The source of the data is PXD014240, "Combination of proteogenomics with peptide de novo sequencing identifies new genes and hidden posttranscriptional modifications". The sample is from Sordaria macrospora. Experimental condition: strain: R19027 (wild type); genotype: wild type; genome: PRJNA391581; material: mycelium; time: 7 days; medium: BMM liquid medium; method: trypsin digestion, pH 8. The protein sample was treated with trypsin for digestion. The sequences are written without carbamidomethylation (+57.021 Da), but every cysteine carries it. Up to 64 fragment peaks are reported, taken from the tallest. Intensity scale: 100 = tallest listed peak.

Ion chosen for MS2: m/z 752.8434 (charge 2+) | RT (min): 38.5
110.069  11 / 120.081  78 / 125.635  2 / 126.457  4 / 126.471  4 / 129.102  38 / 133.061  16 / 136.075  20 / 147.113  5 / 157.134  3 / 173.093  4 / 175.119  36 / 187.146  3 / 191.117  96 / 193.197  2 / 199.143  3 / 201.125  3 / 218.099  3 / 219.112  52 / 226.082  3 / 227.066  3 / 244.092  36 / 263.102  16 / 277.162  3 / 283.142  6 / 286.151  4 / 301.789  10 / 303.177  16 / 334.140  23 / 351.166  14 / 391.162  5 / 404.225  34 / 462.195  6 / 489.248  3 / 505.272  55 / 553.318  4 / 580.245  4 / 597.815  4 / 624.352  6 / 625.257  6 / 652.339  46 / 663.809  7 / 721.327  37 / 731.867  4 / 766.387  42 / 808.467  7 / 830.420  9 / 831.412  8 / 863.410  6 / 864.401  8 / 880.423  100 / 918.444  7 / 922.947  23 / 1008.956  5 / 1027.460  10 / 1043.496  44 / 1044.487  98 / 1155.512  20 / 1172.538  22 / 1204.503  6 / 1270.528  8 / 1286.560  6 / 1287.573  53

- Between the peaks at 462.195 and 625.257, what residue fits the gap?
  The distance between the peaks is 163.062, which fits the residue mass of tyrosine (Y), 163.063.

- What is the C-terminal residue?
  Arginine (R).

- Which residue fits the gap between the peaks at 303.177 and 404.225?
  The gap amounts to 101.048; the matching residue is threonine (T) at residue mass 101.048.

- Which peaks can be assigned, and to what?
  y1 at 175.119, y2 at 303.177, y3 at 404.225, y4 at 505.272, y5 at 652.339, y6 at 766.387, y7 at 880.423, y8 at 1043.496, y10 at 1286.560, b2 at 219.112, b3 at 334.140, b4 at 462.195, b5 at 625.257, y2-NH3 at 286.151, y7-NH3 at 863.410, a2 at 191.117, int(DQ) at 244.092, int(FD) at 263.102, int(FDQ) at 391.162, imm(F) at 120.081, imm(Y) at 136.075

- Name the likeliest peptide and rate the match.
  AFDQYNNFTTQR
Confidence in the match: 0.99

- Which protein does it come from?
  Structural maintenance of chromosomes protein (SMACR_01999, A0A8S8ZS30), residues 971 to 982.

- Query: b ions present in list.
  b2, b3, b4 and b5.

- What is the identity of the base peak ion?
  m/z 880.423 is identified as y7, representing the last 7 residues (NNFTTQR), charge 1+.

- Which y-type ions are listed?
  y1, y2, y3, y4, y5, y6, y7, y8 and y10.